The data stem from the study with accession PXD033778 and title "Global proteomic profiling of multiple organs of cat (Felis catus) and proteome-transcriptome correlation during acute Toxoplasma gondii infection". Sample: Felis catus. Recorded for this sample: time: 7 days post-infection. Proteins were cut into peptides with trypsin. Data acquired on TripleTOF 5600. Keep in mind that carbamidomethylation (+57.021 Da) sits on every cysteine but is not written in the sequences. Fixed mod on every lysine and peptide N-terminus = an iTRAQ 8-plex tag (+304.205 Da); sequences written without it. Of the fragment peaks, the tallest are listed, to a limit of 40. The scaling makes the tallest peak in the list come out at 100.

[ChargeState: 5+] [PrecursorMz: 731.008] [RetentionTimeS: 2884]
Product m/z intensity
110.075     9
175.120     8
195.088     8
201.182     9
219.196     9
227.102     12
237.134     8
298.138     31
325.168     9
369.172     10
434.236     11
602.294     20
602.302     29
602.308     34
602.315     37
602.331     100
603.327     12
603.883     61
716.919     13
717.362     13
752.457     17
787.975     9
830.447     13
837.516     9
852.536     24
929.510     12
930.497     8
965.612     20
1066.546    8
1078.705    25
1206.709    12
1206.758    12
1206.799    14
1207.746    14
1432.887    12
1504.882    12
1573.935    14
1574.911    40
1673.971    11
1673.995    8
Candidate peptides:
1. KDLLQPEAAVALLEAQAGTGHVIDPATSAR 99%
Mods: only the fixed ones
Monoisotopic mass: 3650.0253 Da
Backbone bonds with an ion: 15 of 29
Protein's organism: Felis catus
Observed mass: 3650.004 Da
Fragment matches: y6 = 602.331; b5^2 = 603.883; b9 = 1574.911; internal PEA = 298.138; b4 = 1078.705; b2 = 852.536; b3 = 965.612; b8^2 = 752.457; y8 = 830.447; y7 = 717.362; y9 = 929.510; b7 = 1432.887; internal PE = 227.102; b5 = 1206.758; y4 = 434.236; b9^2 = 787.975; b10^2 = 837.516; b10 = 1673.995; internal HV = 237.134; internal GH = 195.088; y1 = 175.120; y10 = 1066.546